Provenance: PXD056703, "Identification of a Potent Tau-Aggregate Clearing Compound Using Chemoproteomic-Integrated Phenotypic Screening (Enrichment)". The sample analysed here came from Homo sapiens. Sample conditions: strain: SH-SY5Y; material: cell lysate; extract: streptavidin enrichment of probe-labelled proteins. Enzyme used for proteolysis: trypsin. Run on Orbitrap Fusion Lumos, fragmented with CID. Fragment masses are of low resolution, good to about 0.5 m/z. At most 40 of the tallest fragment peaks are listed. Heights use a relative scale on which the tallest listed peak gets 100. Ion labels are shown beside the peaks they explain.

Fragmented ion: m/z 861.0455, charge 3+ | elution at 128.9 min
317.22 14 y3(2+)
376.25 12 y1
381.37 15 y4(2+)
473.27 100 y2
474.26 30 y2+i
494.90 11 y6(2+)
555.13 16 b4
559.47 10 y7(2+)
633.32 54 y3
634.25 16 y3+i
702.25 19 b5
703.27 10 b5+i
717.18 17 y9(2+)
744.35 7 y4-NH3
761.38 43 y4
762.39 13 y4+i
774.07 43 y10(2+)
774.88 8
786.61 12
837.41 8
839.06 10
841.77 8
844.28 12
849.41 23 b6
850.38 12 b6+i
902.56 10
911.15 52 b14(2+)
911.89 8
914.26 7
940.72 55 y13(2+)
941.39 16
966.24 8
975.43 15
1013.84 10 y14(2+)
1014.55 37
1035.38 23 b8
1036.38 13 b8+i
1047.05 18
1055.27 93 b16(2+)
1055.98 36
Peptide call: DM[+15.9949]EYFFGENWEEQVQC[+57.0215]PK[+229.1629], probability 0.99
Mods: oxidation on M2, carbamidomethylation on C16 and a TMT 6/10/11-plex tag on K18; Elemental formula: C112[13C]4H162N25[15N]O37S2; Error: +0.3 ppm; Source protein: Heme oxygenase 2 (HMOX2, P30519)